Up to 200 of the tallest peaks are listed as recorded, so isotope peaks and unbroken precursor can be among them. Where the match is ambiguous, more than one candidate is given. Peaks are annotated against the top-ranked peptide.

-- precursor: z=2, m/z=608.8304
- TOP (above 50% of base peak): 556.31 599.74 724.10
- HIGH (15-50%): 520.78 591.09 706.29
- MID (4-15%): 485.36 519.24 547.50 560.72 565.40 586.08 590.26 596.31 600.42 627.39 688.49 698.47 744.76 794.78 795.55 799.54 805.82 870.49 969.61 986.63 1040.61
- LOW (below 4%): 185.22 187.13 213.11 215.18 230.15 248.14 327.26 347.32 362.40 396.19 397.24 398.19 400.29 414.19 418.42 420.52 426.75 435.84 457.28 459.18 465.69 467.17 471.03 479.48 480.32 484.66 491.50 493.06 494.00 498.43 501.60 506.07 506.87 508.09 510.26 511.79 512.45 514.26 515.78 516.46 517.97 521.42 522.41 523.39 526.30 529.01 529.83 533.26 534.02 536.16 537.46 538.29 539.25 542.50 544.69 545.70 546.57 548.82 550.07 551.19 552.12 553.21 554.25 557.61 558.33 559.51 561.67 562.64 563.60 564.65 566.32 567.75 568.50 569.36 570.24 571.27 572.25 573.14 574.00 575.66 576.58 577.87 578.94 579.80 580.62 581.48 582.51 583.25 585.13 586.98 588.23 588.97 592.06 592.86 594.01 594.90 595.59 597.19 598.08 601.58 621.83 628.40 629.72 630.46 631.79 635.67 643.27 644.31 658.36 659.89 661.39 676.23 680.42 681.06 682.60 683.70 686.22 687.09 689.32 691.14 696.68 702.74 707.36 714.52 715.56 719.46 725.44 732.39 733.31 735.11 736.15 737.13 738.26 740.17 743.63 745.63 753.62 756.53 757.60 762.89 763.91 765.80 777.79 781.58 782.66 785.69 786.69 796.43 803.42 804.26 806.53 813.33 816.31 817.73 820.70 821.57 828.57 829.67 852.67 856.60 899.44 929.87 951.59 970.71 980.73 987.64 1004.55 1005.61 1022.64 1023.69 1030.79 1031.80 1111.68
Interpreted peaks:
418.42,y5
519.24,y6
590.26,y7
661.39,y8
732.39,y9
1004.55,y13
414.19,b5
485.36,b6
556.31,b7
627.39,b8
698.47,b9
799.54,b10
870.49,b11
969.61,b12
1040.61,b13
572.25,y7-H2O
714.52,y9-H2O
986.63,y13-H2O
680.42,b9-H2O
599.74,parent-H2O(2+)
628.40,b8+i
715.56,y9-H2O+i
733.31,y9+i
970.71,b12+i
987.64,y13-H2O+i
1005.61,y13+i
Likeliest peptide: IVGGSAAAATAVAAS
How sure: high
Mods: none
Calculated mass: 1215.6459 Da
Share of listed intensity explained: 38%
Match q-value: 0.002
From protein: Ribosomal protein L1 (CHLRE_07g314100v5, A8I645)
Residues: 272-286
Precursor neutral mass: 1215.646 Da

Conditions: The biological source of the sample is Chlamydomonas reinhardtii. The study asks how light perception leads to photoprotective qE responses in Chlamydomonas reinhardtii and shows that CONSTANS and NF-Y transcription factors form a complex regulated by the SPA1/COP1 E3 ubiquitin ligase. This single run is a gel band from an anti-FLAG co-immunoprecipitation of NF-YB–Venus–3xFLAG from a complemented nfyb-1 strain after high-light treatment, used to identify interacting partners such as NF-YC. Sample conditions: material: cells; extract: anti-FLAG co-immunoprecipitate, gel band, in-gel trypsin digest. The sample was digested using trypsin. The peptide ions were fragmented by CID; the mass spectrometer was LTQ Orbitrap. Fragment m/z values are accurate only to about 0.5.